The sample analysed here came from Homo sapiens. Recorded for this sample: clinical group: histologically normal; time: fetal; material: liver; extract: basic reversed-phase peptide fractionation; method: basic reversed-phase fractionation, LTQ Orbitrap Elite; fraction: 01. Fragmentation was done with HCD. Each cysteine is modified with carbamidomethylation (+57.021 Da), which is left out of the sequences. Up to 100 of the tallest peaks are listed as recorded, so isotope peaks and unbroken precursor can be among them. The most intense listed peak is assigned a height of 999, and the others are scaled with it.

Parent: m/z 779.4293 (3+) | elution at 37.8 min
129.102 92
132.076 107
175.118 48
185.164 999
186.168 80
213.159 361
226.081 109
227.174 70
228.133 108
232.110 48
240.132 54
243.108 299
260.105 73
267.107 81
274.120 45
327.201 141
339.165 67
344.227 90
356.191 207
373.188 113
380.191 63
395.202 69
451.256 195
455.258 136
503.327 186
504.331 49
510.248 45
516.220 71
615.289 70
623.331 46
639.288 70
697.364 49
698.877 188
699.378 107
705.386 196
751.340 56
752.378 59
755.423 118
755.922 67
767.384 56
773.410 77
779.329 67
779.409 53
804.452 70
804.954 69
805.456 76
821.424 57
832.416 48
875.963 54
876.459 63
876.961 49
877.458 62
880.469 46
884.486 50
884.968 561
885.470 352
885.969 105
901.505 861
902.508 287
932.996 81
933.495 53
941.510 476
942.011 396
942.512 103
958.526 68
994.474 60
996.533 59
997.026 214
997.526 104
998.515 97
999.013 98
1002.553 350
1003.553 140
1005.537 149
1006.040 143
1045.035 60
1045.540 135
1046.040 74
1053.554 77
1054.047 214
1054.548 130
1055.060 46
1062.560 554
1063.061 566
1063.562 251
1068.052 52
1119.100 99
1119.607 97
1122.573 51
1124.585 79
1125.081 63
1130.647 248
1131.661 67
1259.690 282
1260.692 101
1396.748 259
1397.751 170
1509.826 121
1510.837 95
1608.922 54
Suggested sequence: VLNQLCVLHEKTPVSDRVTK
Assignment confidence: 99%
Not ruled out: none close
Elemental formula: C101H174N30O31S
Intensity explained: 83%
Cleavages seen: 14 of 19
Organism: Homo sapiens
Interpreted peaks: 129.102 -> y1-H2O, 185.164 -> a2, 186.168 -> a2+i, 213.159 -> b2, 228.133 -> int. LN, 232.110 -> int. CV-CO, 243.108 -> int. NQ, 260.105 -> int. CV, 267.107 -> int. HE, 274.120 -> int. LC, 327.201 -> b3, 356.191 -> int. LNQ, 373.188 -> int. LCV, 380.191 -> int. LHE, 395.202 -> int. HEK, 451.256 -> y8^2, 455.258 -> b4, 503.327 -> y4, 504.331 -> y4+i, 510.248 -> int. CVLH, 516.220 -> int. NQLC, 698.877 -> y12^2, 699.378 -> y12^2+i, 705.386 -> y6, 755.423 -> y13^2, 755.922 -> y13^2+i, 804.452 -> y7, 875.963 -> y15-H2O^2, 876.459 -> y15-H2O^2+i, 876.961 -> y15-H2O^2+2i, 877.458 -> y15-H2O^2+3i, 884.486 -> y8-NH3, 884.968 -> y15^2, 885.470 -> y15^2+i, 885.969 -> y15^2+2i, 901.505 -> y8, 902.508 -> y8+i, 932.996 -> y16-NH3^2, 933.495 -> y16-NH3^2+i, 941.510 -> y16^2, 942.011 -> y16^2+i, 942.512 -> y16^2+2i, 996.533 -> y17-H2O^2, 997.026 -> y17-NH3^2, 997.526 -> y17-NH3^2+i, 1002.553 -> y9, 1003.553 -> y9+i, 1005.537 -> y17^2, 1006.040 -> y17^2+i, 1053.554 -> y18-H2O^2, 1054.047 -> y18-NH3^2, 1054.548 -> y18-NH3^2+i, 1062.560 -> y18^2, 1063.061 -> y18^2+i, 1063.562 -> y18^2+2i, 1119.100 -> y19^2, 1119.607 -> y19^2+i, 1130.647 -> y10, 1259.690 -> y11, 1260.692 -> y11+i, 1396.748 -> y12, 1397.751 -> y12+i, 1509.826 -> y13, 1510.837 -> y13+i